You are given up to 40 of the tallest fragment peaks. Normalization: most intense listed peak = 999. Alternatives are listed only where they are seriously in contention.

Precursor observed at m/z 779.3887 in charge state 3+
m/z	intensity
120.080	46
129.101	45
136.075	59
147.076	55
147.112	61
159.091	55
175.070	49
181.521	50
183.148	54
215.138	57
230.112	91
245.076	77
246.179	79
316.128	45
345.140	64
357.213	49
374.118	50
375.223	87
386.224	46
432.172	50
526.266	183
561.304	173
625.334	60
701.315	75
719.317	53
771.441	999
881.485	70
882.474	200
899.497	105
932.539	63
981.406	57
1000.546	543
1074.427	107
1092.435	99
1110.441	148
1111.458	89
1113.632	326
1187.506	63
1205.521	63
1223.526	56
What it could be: {"SSSTSSSIEDEILTQPLWEVK": "99%"}
Formula: C101H162N24O39; Monoisotopic mass: 2335.1431 Da; Matched intensity: 87%; Bonds covered: 11 of 20; Source protein: Protein root UVB sensitive 1 (KIW84_024254, A0A9D5B7H6); Protein positions: 121-141; Neutral mass: 2335.144 Da
Identified fragments:
129.101: y1-H2O
147.076: a2
147.112: y1
159.091: immonium W
175.070: b2
215.138: internal LT
230.112: internal TQ
245.076: internal ED
246.179: y2
316.128: internal WE
345.140: b4-H2O
357.213: y3-H2O
374.118: internal EDE
375.223: y3
386.224: y6++
432.172: b5-H2O
526.266: internal PLWE
561.304: y4
625.334: internal PLWEV
719.317: b8-H2O
771.441: y6
881.485: y7-H2O
882.474: y7-NH3
899.497: y7
981.406: b10
1000.546: y8
1092.435: b11-H2O
1110.441: b11
1113.632: y9
1205.521: b12-H2O
1223.526: b12

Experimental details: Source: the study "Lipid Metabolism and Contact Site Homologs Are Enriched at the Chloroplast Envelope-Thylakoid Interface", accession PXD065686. The sample material stems from Lathyrus oleraceus. Pea chloroplasts were lysed, and membranes were separated on discontinuous then continuous sucrose gradients. Fractions were TCA-precipitated, gel-loaded and digested in-gel with trypsin. Peptides were run by nano-LC-MS/MS on a CSH C18 column with an Orbitrap Eclipse and searched with Mascot. Recorded for this sample: material: chloroplast membrane fraction; extract: sucrose gradient membrane fraction, in-gel tryptic digest. The peptides result from digestion with trypsin. Data were collected on Orbitrap Eclipse.